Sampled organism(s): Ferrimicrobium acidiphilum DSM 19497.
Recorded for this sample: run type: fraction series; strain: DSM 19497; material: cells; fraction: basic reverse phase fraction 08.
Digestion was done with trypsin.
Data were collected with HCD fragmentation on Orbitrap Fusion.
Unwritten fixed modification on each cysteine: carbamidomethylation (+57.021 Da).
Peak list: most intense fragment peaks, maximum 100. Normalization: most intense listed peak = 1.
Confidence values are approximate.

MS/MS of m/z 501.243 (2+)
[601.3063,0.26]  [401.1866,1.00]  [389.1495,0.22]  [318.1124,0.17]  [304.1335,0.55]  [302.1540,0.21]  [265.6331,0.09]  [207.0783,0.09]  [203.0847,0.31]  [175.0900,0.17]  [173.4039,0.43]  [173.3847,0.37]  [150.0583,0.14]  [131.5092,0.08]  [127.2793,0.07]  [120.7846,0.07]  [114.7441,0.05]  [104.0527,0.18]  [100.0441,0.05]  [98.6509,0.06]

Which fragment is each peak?
| m/z | ion |
|---|---|
| 150.0583 | y1 |
| 207.0783 | y2 |
| 304.1335 | y3 |
| 401.1866 | y4 |
| 203.0847 | b2 |
| 302.1540 | b3 |
| 601.3063 | b6 |
| 175.0900 | a2 |
| 104.0527 | imm M |

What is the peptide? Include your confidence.
1. MAVLDAPPGM | near certain